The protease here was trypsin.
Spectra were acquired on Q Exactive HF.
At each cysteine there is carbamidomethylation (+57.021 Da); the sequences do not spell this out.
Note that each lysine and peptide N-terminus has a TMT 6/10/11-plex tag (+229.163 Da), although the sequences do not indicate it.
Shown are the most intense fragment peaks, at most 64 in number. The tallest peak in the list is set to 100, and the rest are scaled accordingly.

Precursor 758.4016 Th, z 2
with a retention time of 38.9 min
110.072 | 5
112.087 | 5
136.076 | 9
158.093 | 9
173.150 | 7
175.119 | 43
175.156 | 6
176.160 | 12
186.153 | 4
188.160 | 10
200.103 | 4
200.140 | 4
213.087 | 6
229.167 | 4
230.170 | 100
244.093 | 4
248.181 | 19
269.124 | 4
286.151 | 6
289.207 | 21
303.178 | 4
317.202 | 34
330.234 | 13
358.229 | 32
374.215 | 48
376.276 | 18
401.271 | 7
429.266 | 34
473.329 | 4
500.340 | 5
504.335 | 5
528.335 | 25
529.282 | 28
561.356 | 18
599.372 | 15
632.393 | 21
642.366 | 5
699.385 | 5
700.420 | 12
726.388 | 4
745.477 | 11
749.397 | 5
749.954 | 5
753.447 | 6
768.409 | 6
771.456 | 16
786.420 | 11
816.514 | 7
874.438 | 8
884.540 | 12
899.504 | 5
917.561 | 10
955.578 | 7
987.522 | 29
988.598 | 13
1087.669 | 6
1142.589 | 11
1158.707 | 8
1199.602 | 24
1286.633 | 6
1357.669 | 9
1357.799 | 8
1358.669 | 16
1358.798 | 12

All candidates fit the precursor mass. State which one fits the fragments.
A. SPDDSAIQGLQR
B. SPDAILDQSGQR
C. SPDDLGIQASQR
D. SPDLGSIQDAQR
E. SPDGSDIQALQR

Chosen: D (SPDLGSIQDAQR). b and y ions with a match: 6 for A, 6 for B, 6 for C, 13 for D and 6 for E.

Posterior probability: 99%
Fragment assignments: 112.087: imm. R-NH3, 158.093: y1-NH3, 175.119: y1, 230.170: whole tag, 286.151: y2-NH3, 289.207: a1, 303.178: y2, 317.202: b1, 374.215: y3, 529.282: b3, 642.366: b4, 699.385: b5, 749.397: precursor-H2O^2, 768.409: b6-H2O, 786.420: b6, 874.438: y8, 899.504: b7, 987.522: y9, 1142.589: b9, 1199.602: y11
Another precursor seems to contribute: QAVATAIAGQK, charge 2, m/z 758.47; its peaks: 376.276: y1, 429.266: b2, 504.335: y2, 528.335: b3, 561.356: y3, 599.372: b4, 632.393: y4, 700.420: b5, 745.477: y5, 771.456: b6, 816.514: y6, 884.540: b7, 917.561: y7, 955.578: b8, 988.598: y8, 1087.669: y9, 1158.707: y10